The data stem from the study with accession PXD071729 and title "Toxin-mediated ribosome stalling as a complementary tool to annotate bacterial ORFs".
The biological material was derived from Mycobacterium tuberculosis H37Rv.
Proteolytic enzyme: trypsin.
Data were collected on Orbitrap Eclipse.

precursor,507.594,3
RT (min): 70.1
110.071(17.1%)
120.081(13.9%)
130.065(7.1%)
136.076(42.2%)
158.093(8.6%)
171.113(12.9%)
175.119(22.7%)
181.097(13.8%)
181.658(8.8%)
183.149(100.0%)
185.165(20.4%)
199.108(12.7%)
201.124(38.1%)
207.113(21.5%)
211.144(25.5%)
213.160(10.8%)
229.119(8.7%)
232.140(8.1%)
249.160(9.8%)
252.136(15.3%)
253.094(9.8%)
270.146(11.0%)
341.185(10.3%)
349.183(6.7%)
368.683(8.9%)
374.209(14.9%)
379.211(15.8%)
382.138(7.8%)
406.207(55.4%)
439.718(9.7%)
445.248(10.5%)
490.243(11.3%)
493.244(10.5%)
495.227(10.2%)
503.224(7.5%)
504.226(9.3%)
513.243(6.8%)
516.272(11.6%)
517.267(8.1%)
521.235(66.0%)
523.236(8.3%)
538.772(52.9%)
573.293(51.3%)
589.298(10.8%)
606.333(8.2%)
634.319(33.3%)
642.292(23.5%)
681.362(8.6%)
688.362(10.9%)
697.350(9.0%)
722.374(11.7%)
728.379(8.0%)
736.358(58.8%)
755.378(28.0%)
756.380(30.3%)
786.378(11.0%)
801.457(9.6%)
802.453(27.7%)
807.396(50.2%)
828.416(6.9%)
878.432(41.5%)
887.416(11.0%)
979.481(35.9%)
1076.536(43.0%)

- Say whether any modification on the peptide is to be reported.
  No modifications to list.

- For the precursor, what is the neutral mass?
  Subtract 1.00728 from the m/z and multiply the result by 3: 1519.760 Da.

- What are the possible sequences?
  PIYAPTAAYGHFGR
Certainty: 99%

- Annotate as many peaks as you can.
  - 110.071: imm. H
- 120.081: imm. F
- 136.076: imm. Y
- 158.093: y_1-NH3
- 171.113: internal PT-CO
- 175.119: y_1
- 181.097: internal PT-H2O
- 183.149: a_2
- 199.108: internal PT
- 211.144: b_2
- 232.140: y_2
- 252.136: internal APT-H2O
- 270.146: internal APT
- 341.185: internal APTA
- 368.683: y_6^2
- 374.209: b_3
- 379.211: y_3
- 439.718: y_8^2
- 445.248: b_4
- 490.243: y_9^2
- 516.272: y_4
- 538.772: y_10^2
- 573.293: y_5
- 736.358: y_6
- 807.396: y_7
- 878.432: y_8
- 979.481: y_9
- 1076.536: y_10

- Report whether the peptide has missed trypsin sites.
  No, none.

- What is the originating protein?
  S-adenosylmethionine synthase (metK, P9WGV1), residues 370 to 383.

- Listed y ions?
  y1, y2, y3, y4, y5, y6, y7, y8, y9 and y10.

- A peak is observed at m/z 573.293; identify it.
  The ion y_5 accounts for m/z 573.293: the last 5 residues (GHFGR), charge 1+.